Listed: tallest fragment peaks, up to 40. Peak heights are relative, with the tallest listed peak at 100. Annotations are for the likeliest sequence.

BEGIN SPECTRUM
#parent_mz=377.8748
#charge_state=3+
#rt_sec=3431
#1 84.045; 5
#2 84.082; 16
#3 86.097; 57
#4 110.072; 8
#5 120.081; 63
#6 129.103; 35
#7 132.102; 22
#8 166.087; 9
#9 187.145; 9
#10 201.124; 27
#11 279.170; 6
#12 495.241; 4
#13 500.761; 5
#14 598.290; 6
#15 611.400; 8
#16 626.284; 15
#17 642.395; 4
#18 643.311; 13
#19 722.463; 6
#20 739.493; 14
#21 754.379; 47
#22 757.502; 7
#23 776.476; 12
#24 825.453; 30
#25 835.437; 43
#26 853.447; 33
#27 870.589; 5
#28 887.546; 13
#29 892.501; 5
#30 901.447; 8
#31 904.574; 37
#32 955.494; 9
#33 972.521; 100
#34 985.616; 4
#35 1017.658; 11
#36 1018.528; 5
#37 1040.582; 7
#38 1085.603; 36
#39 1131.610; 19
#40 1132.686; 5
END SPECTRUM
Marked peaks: 132.102 (y1 +L); 279.170 (y2 +F); 495.241 (b4); 626.284 (b5 +M); 754.379 (b6 +K); 853.447 (b7 +V); 500.761 (b8²⁺ +F); 835.437 (b7-H2O); 598.290 (a5); 825.453 (a7); 1131.610 (p); 84.082 (imm(K-NH3)); 86.097 (imm(L/I)); 110.072 (imm(H)); 120.081 (imm(F))
Best match: HRNSMKVFL
Probability correct: 99%
PTMs: none
Elemental formula: C50H82N16O12S
Monoisotopic mass: 1130.6019 Da
Precursor mass error: +0.6 ppm
Intensity explained: 49%
Bonds covered: 5 of 8
Protein's organism: Homo sapiens
Residues the ladder does not order: H1-S4

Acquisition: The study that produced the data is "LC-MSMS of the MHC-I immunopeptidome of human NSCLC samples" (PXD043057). This sample is of Homo sapiens origin. Conditions of this sample: material: lung tumor tissue; clinical group: non-small cell lung carcinoma; extract: MHC class I immunoprecipitation (W6/32), eluted peptides. Prep note: protease digestion skipped. Source instrument: orbitrap.